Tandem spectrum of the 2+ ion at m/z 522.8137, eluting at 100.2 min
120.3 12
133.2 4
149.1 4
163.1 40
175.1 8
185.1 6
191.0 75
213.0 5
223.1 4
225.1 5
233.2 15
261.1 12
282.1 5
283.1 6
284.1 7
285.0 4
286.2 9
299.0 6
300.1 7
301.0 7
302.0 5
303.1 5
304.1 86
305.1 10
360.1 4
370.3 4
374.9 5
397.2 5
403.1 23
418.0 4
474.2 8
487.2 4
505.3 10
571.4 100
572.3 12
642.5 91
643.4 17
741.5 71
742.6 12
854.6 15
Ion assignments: 571.4 (y5), 642.5 (y6), 304.1 (b2), 191.0 (b1), 741.5 (y7), 163.1 (a1), 403.1 (b3), 643.4 (y6 iso1), 854.6 (y8), 120.3 (immonium F), 572.3 (y5 iso1), 742.6 (y7 iso1), 286.2 (b2-18 or y5^2), 175.1 (y1), 370.3 (y3-17)
Proposed sequence: [Carbamyl]-FLVAPSLVR, 90%
Mods: carbamylation on the N-terminus; Calculated mass: 1043.6128 Da; Explained intensity: 79%; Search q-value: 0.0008; Precursor neutral mass: 1043.613 Da; Order not shown by the fragments: P5-V8

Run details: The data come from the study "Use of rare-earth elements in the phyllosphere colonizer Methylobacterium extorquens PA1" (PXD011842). The material is from Methylorubrum extorquens PA1. Sample details: strain: PA1; material: bacterial cells; setting: in planta (Arabidopsis thaliana phyllosphere). The peptides result from digestion with trypsin. Fragmentation by HCD; spectra measured on Orbitrap Fusion. Low-resolution MS/MS; allow 0.5 m/z on fragment masses.